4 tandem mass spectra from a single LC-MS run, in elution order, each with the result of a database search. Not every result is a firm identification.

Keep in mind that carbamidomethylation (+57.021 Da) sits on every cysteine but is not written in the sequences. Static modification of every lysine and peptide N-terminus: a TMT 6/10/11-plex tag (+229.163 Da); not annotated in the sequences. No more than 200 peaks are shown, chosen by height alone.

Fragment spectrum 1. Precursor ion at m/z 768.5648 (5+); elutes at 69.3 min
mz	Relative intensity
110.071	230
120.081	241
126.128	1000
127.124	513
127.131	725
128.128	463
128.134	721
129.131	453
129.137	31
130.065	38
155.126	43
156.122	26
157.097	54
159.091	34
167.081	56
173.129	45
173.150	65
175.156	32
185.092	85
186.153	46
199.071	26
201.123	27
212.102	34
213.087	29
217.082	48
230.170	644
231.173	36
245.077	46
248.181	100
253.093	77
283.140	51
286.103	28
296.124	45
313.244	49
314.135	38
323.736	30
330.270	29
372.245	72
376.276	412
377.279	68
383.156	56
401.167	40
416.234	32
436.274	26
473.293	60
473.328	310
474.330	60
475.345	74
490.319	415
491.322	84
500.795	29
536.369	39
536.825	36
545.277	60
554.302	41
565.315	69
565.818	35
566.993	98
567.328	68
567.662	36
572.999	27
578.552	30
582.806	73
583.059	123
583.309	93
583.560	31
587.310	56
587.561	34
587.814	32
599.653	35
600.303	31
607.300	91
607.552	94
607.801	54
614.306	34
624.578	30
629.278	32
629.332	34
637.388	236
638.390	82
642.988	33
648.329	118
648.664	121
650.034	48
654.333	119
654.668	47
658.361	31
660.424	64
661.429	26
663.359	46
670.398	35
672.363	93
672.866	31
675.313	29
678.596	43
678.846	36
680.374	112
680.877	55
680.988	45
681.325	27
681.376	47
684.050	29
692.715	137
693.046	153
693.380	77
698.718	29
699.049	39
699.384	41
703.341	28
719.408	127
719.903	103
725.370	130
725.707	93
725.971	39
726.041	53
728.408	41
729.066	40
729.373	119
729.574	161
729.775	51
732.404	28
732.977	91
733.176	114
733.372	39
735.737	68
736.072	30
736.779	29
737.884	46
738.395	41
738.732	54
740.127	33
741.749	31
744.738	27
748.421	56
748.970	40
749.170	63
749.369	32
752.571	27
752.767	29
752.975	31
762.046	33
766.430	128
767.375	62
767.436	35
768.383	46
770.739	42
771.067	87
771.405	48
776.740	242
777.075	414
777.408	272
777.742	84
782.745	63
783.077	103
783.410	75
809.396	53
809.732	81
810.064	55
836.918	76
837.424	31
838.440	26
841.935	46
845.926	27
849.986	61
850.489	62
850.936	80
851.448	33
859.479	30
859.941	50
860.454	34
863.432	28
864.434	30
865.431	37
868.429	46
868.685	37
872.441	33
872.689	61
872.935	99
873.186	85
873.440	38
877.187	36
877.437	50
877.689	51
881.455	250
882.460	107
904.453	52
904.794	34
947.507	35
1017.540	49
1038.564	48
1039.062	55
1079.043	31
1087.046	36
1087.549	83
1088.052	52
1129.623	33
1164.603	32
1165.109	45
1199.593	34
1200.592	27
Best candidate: GEELGKSS[Phospho]DLEDNRS[Phospho]EDSVRPWTCPK, probability 45%; else GEELGKS[Phospho]SDLEDNRS[Phospho]EDSVRPWTCPK, probability 40%
These differ only in where the modification sits.
Source protein: Signal-induced proliferation-associated 1-like protein 1 (SIPA1L1, O43166)
Protein positions: 304-329
Neutral mass: 3837.788 Da
Ions assigned, taking the likeliest candidate: 126.128 (reporter ion), 127.131 (reporter ion), 128.134 (reporter ion), 230.170 (intact tag), 127.124 (reporter ion), 128.128 (reporter ion), 129.131 (reporter ion), 376.276 (y1), 473.328 (y2), 729.373 (y10-NH3²⁺), 680.374 (y9²⁺), 672.363 (b9-H3PO4²⁺), 850.936 (b12-H3PO4²⁺), 836.918 (y12-H3PO4²⁺), 377.279 (y1+i), 749.170 (parent-H3PO4⁵⁺+i), 474.330 (y2+i), 545.277 (b3), 680.877 (y9²⁺+i), 1017.540 (y6), 681.376 (y9²⁺+2i), 737.884 (y10²⁺), 680.988 (y14³⁺), 748.970 (parent-H3PO4⁵⁺), 231.173 (intact tag+i), 536.825 (b6²⁺), 159.091 (W immonium), 749.369 (parent-H3PO4⁵⁺+2i), 416.234 (b2), 129.137 (reporter ion), 658.361 (b4), 837.424 (y12-H3PO4²⁺+i), 672.866 (b9-H3PO4²⁺+i), 681.325 (y14³⁺+i)

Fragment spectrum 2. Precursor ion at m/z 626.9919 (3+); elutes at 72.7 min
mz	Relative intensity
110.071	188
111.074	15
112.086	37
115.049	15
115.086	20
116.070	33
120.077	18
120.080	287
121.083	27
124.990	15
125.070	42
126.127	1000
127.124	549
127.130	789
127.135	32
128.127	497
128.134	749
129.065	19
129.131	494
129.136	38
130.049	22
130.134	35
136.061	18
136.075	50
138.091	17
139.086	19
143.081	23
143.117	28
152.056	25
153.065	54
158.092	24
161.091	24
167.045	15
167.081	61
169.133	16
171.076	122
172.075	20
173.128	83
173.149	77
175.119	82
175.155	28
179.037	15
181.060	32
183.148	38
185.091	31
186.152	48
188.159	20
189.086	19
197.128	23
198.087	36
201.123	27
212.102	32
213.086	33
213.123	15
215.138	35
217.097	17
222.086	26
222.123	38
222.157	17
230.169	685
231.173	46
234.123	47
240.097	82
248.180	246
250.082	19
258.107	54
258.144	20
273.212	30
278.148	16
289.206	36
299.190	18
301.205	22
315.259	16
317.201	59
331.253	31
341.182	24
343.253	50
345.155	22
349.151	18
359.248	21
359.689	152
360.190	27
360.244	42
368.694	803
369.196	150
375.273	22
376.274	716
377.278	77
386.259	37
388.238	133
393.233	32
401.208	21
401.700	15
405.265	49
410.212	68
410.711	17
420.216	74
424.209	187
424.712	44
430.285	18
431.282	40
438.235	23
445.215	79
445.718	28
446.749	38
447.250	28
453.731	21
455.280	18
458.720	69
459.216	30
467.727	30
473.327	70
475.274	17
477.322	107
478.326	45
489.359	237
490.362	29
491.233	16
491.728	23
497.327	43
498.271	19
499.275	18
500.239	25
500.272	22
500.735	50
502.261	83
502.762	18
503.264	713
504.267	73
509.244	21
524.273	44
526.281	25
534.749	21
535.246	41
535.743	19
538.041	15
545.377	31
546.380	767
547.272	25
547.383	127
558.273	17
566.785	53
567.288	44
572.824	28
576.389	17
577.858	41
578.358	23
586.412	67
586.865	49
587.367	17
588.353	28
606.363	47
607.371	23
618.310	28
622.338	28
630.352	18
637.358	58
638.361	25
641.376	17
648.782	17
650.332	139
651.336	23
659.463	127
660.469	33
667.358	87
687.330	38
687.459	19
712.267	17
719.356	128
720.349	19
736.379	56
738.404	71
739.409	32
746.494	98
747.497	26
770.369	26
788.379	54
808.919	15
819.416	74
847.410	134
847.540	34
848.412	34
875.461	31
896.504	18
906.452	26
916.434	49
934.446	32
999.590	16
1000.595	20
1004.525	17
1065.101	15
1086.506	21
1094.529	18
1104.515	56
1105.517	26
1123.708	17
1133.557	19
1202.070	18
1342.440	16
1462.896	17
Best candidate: SADFS[Phospho]QSTSIGIK, probability 98%
Backbone bonds with an ion: 10 of 12
Source protein: Fanconi anemia group I protein (FANCI, Q9NVI1)
Protein positions: 726-738
Neutral mass: 1877.954 Da
Residues whose order the peaks leave open: S5-S7
Ions assigned: 126.127 (reporter ion), 127.130 (reporter ion), 546.380 (y3), 128.134 (reporter ion), 376.274 (y1), 503.264 (b3), 230.169 (intact tag), 127.124 (reporter ion), 128.127 (reporter ion), 129.131 (reporter ion), 120.080 (F immonium), 489.359 (y2), 650.332 (b4), 847.410 (b6-H3PO4), 388.238 (b2), 719.356 (b5-H3PO4), 659.463 (y4), 547.383 (y3+i), 746.494 (y5), 377.278 (y1+i), 504.267 (b3+i), 317.201 (b1), 231.173 (intact tag+i), 360.244 (a2), 129.136 (reporter ion), 289.206 (a1), 130.134 (reporter ion), 848.412 (b6-H3PO4+i), 847.540 (y6), 660.469 (y4+i), 127.135 (reporter ion), 934.446 (b7-H3PO4), 490.362 (y2+i), 622.338 (a4), 121.083 (F immonium+i), 747.497 (y5+i), 651.336 (b4+i), 359.248 (y1-NH3), 258.144 (int SIG), 475.274 (a3)

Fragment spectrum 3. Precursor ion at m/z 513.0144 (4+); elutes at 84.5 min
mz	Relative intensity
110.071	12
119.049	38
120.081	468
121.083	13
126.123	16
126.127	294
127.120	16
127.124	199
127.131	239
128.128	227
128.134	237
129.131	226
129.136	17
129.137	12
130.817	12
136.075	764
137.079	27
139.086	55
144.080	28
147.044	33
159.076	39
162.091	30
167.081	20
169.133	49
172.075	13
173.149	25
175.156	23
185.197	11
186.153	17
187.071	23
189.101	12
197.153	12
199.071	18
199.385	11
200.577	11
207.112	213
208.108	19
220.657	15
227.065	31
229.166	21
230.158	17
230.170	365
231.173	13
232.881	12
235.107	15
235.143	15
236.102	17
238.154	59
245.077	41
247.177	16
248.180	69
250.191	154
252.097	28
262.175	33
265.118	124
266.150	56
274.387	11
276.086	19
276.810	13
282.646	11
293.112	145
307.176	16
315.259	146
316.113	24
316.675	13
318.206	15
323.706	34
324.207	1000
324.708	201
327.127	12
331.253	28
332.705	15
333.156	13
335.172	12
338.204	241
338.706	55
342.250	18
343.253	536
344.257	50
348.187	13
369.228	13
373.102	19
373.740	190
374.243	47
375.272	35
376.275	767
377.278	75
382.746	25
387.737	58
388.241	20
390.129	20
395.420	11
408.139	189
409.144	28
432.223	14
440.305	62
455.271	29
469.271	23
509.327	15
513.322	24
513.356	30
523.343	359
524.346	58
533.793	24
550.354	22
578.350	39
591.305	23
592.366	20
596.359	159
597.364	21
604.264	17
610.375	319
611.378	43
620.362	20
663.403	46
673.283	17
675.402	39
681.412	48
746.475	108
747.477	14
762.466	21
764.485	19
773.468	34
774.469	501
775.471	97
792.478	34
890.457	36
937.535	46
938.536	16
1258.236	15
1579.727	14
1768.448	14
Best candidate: LPSS[Phospho]PVYEDAASFK, probability 75%; else LPS[Phospho]SPVYEDAASFK, probability 20%
These differ only in where the modification sits.
Source protein: Src substrate cortactin (CTTN, Q14247)
Protein positions: 415-428
Neutral mass: 2048.028 Da
Ions assigned, taking the likeliest candidate: 376.275 (y1), 136.075 (Y immonium), 343.253 (b1), 120.081 (F immonium), 230.170 (intact tag), 523.343 (y2), 610.375 (y3), 126.127 (reporter ion), 127.131 (reporter ion), 128.134 (reporter ion), 128.128 (reporter ion), 129.131 (reporter ion), 207.112 (int SF-CO), 127.124 (reporter ion), 408.139 (int YED), 596.359 (b4-H3PO4), 315.259 (a1), 293.112 (int YE), 265.118 (int YE-CO), 377.278 (y1+i), 440.305 (b2), 524.346 (y2+i), 344.257 (b1+i), 681.412 (y4), 663.403 (y4-H2O), 611.378 (y3+i), 245.077 (int ED), 159.076 (int AS), 890.457 (b6), 792.478 (b6-H3PO4), 262.175 (y2²⁺), 227.065 (int ED-H2O), 409.144 (int YED+i), 137.079 (Y immonium+i), 316.113 (int EDA), 187.071 (int DA), 597.364 (b4-H3PO4+i), 390.129 (int YED-H2O), 592.366 (y3-H2O), 129.136 (reporter ion), 604.264 (int PVYED), 127.120 (reporter ion), 126.123 (reporter ion), 509.327 (b3-H2O), 235.107 (int SF), 231.173 (intact tag+i), 121.083 (F immonium+i), 129.137 (reporter ion)

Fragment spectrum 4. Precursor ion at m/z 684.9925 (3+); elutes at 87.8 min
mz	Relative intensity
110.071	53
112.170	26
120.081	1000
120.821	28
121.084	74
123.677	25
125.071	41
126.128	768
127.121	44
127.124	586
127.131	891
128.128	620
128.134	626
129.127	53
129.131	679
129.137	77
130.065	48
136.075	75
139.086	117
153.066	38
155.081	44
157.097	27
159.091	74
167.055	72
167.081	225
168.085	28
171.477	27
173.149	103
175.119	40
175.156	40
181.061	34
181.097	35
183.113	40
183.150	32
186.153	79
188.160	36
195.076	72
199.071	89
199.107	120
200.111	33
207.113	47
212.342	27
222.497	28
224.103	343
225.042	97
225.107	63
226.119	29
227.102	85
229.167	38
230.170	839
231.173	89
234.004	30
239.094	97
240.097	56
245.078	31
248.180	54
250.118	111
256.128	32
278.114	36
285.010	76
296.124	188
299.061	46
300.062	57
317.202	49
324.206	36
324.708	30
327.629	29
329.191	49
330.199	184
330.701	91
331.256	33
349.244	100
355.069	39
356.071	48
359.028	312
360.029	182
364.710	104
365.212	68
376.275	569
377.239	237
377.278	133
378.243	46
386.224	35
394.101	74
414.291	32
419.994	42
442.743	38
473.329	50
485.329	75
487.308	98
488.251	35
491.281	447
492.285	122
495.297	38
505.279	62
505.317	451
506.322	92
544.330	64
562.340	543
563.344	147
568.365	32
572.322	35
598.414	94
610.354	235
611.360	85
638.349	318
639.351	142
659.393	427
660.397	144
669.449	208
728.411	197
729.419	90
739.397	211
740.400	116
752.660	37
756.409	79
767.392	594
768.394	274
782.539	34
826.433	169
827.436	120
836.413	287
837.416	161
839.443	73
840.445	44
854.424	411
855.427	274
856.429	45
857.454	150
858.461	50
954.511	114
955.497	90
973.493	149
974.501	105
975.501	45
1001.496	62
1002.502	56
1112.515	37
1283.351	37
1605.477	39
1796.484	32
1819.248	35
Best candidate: FNFESFPES[Phospho]PGEK, probability 99%
Backbone bonds with an ion: 10 of 12
Source protein: Trafficking protein particle complex subunit 9 (TRAPPC9, Q96Q05)
Protein positions: 945-957
Neutral mass: 2051.956 Da
Residues whose order the peaks leave open: P7-S9
Ions assigned: 120.081 (F immonium), 127.131 (reporter ion), 230.170 (intact tag), 126.128 (reporter ion), 129.131 (reporter ion), 128.134 (reporter ion), 128.128 (reporter ion), 767.392 (b4), 127.124 (reporter ion), 376.275 (y1), 562.340 (y3), 505.317 (y2), 491.281 (b2), 659.393 (y4), 854.424 (b5), 638.349 (b3), 836.413 (b5-H2O), 768.394 (b4+i), 855.427 (b5+i), 377.239 (b1), 610.354 (a3), 739.397 (a4), 728.411 (y5-H3PO4), 330.199 (y4²⁺), 826.433 (a5), 837.416 (b5-H2O+i), 857.454 (y6-H3PO4), 973.493 (a6), 563.344 (y3+i), 660.397 (y4+i), 639.351 (b3+i), 377.278 (y1+i), 492.285 (b2+i), 827.436 (a5+i), 199.107 (int PE-CO), 740.400 (a4+i), 954.511 (y7-H3PO4), 974.501 (a6+i), 364.710 (y5-H3PO4²⁺), 349.244 (a1), 487.308 (y2-H2O), 506.322 (y2+i), 330.701 (y4²⁺+i), 729.419 (y5-H3PO4+i), 231.173 (intact tag+i), 227.102 (int PE), 611.360 (a3+i), 129.137 (reporter ion), 394.101 (int PES[Phospho]), 121.084 (F immonium+i), 365.212 (y5-H3PO4²⁺+i), 544.330 (y3-H2O), 1001.496 (b6), 1002.502 (b6+i), 129.127 (reporter ion), 858.461 (y6-H3PO4+i), 378.243 (b1+i), 975.501 (a6+2i), 856.429 (b5+2i), 155.081 (int PG), 127.121 (reporter ion), 200.111 (int PE-CO+i)

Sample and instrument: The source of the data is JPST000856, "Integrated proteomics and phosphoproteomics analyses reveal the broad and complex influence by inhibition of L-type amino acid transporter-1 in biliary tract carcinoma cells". The sample comes from Homo sapiens. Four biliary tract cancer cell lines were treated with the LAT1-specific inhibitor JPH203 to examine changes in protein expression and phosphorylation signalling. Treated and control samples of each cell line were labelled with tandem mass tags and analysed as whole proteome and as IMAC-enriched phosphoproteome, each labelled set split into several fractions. Cleavage enzyme: trypsin. Spectra were acquired on Q Exactive.